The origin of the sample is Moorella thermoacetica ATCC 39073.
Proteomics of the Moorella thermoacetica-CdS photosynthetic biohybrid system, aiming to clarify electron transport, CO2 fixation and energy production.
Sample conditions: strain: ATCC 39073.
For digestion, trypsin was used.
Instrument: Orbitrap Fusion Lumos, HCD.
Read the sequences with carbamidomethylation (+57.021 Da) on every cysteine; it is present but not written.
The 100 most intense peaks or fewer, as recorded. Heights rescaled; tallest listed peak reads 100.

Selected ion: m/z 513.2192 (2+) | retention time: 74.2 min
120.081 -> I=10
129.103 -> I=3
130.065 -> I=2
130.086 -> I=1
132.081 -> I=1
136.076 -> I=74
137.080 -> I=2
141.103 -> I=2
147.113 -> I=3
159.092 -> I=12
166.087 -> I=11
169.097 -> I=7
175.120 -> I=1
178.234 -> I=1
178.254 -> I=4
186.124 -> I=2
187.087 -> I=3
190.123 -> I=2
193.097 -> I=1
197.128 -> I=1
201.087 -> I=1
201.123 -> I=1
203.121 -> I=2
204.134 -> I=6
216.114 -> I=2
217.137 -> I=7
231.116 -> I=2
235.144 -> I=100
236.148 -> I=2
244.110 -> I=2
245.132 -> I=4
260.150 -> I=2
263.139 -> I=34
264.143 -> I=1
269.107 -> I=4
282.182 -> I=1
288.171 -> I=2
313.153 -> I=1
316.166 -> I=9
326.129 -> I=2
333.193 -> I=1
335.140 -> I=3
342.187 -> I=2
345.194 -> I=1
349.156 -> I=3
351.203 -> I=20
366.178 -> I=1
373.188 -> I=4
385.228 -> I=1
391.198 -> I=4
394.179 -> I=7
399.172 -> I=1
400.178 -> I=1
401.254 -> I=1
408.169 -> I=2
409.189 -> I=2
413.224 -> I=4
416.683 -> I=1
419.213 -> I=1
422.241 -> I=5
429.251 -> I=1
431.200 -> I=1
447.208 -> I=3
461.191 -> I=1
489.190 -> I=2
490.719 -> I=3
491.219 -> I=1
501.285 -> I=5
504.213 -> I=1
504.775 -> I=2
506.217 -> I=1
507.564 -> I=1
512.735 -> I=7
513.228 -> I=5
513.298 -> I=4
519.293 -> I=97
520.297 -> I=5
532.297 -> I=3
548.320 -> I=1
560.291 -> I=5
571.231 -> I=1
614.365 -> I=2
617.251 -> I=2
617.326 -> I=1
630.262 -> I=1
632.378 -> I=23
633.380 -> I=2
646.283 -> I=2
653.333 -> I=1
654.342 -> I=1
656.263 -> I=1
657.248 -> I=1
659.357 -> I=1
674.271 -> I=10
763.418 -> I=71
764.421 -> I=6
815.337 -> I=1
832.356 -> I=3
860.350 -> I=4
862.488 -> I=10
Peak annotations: 166.087 is y1 | 409.189 is y3 | 269.107 is b2 | 326.129 is b3 | 489.190 is b4 | 617.251 is b5 | 674.271 is b6 | 860.350 is b7 | 656.263 is b6-H2O | 657.248 is b6-NH3 | 832.356 is a7 | 504.213 is p-H2O++ | 120.081 is immonium F | 136.076 is immonium Y | 159.092 is immonium W | 137.080 is immonium Y isotope
Rank 1: MHGYQGWF (prob. 0.55)